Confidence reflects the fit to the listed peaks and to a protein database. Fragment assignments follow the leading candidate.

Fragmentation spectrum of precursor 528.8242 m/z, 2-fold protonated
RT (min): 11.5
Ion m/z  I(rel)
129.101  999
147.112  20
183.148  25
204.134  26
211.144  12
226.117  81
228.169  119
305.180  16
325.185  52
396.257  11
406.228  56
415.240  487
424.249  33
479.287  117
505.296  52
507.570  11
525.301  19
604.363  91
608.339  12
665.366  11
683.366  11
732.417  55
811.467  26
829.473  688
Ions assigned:
147.112 → y1
204.134 → y2
305.180 → y3
406.228 → y4
505.296 → y5
604.363 → y6
732.417 → y7
829.473 → y8
415.240 → y8 2+
479.287 → y9 2+
228.169 → b2
129.101 → y1-H2O
811.467 → y8-H2O
211.144 → b2-NH3
226.117 → internal-PQ
325.185 → internal-PQV
525.301 → internal-PQVVT
Proposed peptides:
- VKPQVVTTGK (prob. 99%)
Mods: none
Molecular formula: C47H85N13O14
Calculated monoisotopic mass: 1055.6339 Da
Bonds covered: 9 of 9
Protein's organism: Caenorhabditis elegans
Observed mass: 1055.634 Da

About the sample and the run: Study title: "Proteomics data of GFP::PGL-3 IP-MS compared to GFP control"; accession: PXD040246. The sample material stems from Caenorhabditis elegans. Experimental condition: material: embryos; treatment: heat stress (26 °C); extract: GFP-Trap immunoprecipitation. Digest: trypsin. Fragmentation by HCD; spectra measured on Orbitrap Exploris 480.